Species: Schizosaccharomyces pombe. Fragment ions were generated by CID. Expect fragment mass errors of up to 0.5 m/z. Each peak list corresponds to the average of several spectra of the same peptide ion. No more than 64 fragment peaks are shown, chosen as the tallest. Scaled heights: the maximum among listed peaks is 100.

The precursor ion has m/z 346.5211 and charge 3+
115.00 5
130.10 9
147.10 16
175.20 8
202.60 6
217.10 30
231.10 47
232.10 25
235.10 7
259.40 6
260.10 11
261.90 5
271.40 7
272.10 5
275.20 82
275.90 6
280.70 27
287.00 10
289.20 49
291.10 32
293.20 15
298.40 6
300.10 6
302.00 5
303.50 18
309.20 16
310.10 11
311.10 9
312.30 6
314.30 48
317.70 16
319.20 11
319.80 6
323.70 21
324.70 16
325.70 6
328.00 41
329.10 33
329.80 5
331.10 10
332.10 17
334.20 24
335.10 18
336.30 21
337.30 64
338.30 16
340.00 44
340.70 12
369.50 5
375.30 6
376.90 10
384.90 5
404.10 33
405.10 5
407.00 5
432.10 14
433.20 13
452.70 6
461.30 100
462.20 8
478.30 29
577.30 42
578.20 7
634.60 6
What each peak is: y1 +R at 175.20, y4 +GDG at 404.10, y5 +G at 461.30, y5^2 at 231.10, y6^2 +V at 280.70, b5 at 478.30, b6 +V at 577.30, b6^2 at 289.20, b7^2 +G at 317.70, b10^2 +GDG at 432.10, b8-18^2 at 337.30, prec-18^3 at 340.70, y4+i at 405.10, y5+i at 462.20, b6+i at 578.20
Possible sequences:
- GAHLVVGGDGR, probability 98%
Chemical formula: C43H72N16O14
Intensity explained: 38%
Source protein: Phosphoglucomutase (SPBC32F12.10, O74374)
Protein positions: 50-60
Taxon: Schizosaccharomyces pombe
Residues whose order the peaks leave open: G1-V5, G8-G10